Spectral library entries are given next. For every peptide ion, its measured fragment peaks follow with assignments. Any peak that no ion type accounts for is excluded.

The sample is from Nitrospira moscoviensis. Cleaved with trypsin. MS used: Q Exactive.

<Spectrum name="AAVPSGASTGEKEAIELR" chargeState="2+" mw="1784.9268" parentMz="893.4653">
<x>143.080 175.118 197.127 242.152 288.202 313.149 601.366 680.856 724.370 764.387 772.895 858.501 987.543 1044.560 1145.602 1232.636 1233.649 1447.732 1544.786</x>
<I>20 21 10 8 23 28 17 13 16 11 100 13 12 19 20 14 18 12 45</I>
<assignment>"b2" "y1" "internal-VP" "b3" "y2" "internal-PSGA" "y5" "y13^2" "y14^2" "y15-NH3^2" "y15^2" "y7" "y8" "y9" "y10" "y11" "y11 isotope" "y14" "y15"</assignment>
</Spectrum>
Posterior probability: 99%

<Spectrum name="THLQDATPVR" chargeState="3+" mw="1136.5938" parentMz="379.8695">
<x>84.044 86.096 88.039 101.071 110.071 158.091 169.133 175.118 186.123 197.127 221.102 239.112 242.148 251.151 274.186 352.196 354.209 371.238 472.285 480.254 525.310 595.281 640.342</x>
<I>37 87 12 11 63 8 19 67 30 17 7 56 7 17 21 29 10 100 18 10 9 28 8</I>
<assignment>"Imm-Q-NH3" "Imm-L/I" "Imm-D" "Imm-Q" "Imm-H" "y1-NH3" "internal-PV-CO" "y1" "y3^2" "internal-PV" "b2-H2O" "b2" "internal-LQ" "internal-HL" "y2" "b3" "y3-NH3" "y3" "y4" "b4" "y5-H2O" "b5" "y6-H2O"</assignment>
</Spectrum>
Posterior probability: 99%